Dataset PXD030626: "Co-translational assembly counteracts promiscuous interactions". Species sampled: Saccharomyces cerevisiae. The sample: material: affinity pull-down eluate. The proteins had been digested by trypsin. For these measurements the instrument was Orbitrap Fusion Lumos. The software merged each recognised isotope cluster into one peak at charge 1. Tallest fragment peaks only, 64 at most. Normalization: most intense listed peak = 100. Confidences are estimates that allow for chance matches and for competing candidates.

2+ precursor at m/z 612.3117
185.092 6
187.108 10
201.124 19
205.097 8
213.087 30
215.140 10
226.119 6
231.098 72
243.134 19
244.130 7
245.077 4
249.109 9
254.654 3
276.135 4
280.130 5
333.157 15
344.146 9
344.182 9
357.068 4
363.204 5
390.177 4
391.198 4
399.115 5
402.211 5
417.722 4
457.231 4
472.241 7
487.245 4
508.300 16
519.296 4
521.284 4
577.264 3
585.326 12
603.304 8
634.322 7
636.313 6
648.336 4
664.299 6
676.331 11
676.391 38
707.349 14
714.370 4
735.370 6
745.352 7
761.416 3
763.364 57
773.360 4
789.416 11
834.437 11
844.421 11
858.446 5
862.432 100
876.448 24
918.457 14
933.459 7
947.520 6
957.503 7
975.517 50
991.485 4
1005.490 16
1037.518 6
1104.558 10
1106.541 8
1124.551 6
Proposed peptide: VSGFKDEVLET, firm, 99%
PTMs: none; Elemental formula: C54H86N12O20; Mass error: +0.6 ppm; Explained intensity: 61%; Backbone bonds with an ion: 10 of 10; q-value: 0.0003; Source protein: Small ribosomal subunit protein eS1B (RPS1B, P23248); Protein positions: 244-254; Precursor neutral mass: 1222.609 Da
Matched peaks: 187.108 b2; 205.097 GF internal; 215.140 LE-CO internal; 226.119 b3-H2O; 231.098 y2-H2O; 243.134 LE internal; 244.130 b3; 245.077 DE internal; 249.109 y2; 344.146 DEV internal; 344.182 y3-H2O; 363.204 a4; 391.198 b4; 457.231 DEVL internal; 472.241 KDEV internal; 519.296 b5; 603.304 parent-H2O(2+); 634.322 b6; 735.370 a7; 745.352 b7-H2O; 763.364 b7; 834.437 a8; 844.421 b8-H2O; 862.432 b8; 947.520 a9; 957.503 b9-H2O; 975.517 b9; 1037.518 y9; 1104.558 b10; 1106.541 y10-H2O; 1124.551 y10